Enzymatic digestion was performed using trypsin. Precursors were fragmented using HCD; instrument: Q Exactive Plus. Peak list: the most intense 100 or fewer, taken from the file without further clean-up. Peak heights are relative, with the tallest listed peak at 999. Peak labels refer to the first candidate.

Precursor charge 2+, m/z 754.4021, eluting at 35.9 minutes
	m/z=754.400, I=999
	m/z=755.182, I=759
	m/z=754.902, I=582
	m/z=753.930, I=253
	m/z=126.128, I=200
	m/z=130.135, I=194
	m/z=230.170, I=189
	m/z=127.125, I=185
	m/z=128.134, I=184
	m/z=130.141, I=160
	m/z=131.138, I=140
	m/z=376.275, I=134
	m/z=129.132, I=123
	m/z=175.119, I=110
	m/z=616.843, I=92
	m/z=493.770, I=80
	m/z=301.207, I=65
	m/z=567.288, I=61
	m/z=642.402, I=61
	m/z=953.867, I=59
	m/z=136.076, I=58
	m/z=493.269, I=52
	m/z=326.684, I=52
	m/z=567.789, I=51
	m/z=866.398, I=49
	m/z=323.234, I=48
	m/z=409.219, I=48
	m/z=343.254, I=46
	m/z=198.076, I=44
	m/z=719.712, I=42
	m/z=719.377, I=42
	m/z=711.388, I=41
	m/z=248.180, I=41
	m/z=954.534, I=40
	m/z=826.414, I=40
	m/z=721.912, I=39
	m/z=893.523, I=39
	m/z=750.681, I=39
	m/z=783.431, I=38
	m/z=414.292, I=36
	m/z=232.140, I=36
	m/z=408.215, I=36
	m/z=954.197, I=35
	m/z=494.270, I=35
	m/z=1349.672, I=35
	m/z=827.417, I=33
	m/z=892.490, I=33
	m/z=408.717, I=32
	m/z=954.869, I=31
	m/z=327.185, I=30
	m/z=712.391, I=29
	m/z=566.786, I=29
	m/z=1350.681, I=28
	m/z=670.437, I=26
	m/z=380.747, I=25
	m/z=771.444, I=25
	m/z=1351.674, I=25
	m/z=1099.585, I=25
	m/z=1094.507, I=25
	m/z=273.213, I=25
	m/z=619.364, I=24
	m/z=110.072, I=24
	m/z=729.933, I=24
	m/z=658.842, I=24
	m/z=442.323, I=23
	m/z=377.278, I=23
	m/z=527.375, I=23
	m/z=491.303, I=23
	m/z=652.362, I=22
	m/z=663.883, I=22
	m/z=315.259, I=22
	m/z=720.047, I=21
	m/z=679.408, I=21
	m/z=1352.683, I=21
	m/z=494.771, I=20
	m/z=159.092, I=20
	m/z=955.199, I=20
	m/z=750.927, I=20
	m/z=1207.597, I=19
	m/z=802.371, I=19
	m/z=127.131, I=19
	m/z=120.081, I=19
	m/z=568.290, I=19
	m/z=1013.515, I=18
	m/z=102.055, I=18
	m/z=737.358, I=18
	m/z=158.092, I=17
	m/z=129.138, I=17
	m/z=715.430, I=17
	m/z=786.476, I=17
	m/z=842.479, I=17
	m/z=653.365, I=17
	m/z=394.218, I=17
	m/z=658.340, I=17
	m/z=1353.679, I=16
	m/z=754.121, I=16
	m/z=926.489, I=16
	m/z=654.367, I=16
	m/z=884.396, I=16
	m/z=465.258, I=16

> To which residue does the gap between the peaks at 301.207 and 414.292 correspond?
Gap 113.085: leucine or isoleucine (L/I), residue mass 113.084.

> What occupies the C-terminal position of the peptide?
R = arginine.

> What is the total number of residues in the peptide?
11 residues.

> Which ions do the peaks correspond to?
754.400 prec^2; 754.902 prec^2 13C; 126.128 reporter ion; 130.135 reporter ion; 230.170 tag ion; 127.125 reporter ion; 128.134 reporter ion; 130.141 reporter ion; 131.138 reporter ion; 129.132 reporter ion; 175.119 y1; 301.207 b1; 642.402 b4; 136.076 imm(Y); 866.398 y7; 409.219 y3; 414.292 b2; 771.444 b5; 1099.585 b8; 1094.507 y9; 273.213 a1; 527.375 b3; 1207.597 y10; 127.131 reporter ion; 102.055 imm(E); 737.358 y6; 158.092 y1-NH3; 129.138 reporter ion; 842.479 b6

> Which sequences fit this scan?
(tmt)-ALLDEAQEYAR
Conf.: 99%
Likely interfering peptide: (tmt)-VGHEYLGM(ox)LSVDGYDK(tmt) (3+), giving 376.275 y1; 491.303 y2; 652.362 b4; 654.367 y3; 711.388 y4; 826.414 y5